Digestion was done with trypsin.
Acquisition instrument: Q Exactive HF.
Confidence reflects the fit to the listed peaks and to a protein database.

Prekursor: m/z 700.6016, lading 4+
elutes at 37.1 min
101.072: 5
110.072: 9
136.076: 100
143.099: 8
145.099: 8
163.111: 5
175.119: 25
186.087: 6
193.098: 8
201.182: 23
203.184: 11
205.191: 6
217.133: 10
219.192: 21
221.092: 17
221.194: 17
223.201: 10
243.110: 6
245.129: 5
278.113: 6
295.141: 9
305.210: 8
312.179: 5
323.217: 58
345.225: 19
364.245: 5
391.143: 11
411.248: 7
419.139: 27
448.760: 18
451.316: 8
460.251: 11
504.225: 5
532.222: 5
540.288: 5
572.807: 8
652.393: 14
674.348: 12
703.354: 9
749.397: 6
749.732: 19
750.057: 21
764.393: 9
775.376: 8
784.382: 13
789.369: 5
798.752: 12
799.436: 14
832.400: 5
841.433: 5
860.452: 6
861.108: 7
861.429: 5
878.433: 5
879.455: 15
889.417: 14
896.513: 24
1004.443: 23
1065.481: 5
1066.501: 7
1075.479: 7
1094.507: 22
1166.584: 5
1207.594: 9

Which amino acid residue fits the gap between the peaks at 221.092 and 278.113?
It works out to 57.021, which fits glycine (G) (residue mass 57.021).

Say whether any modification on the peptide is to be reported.
Yes. The peptide carries the following: an iTRAQ 8-plex tag on K13.

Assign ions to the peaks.
y(1) 175.119
y(3) 345.225
y(4) 460.251
y(6) 674.348
y(7) 789.369
y(9) 1065.481
y(10)^2 749.397
y(17)^3 749.732
y(18)^3 798.752
y(19)^3 841.433
y(20)^3 860.452
y(21)^3 879.455
b(2) 221.092
b(3) 278.113
a(2) 193.098
internal GGQ 243.110
immonium Q 101.072
immonium Y 136.076
intact tag 305.210

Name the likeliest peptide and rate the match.
YGGQFPARPDNVK[+304.2054]FEDVDDVAR
Confidence: very high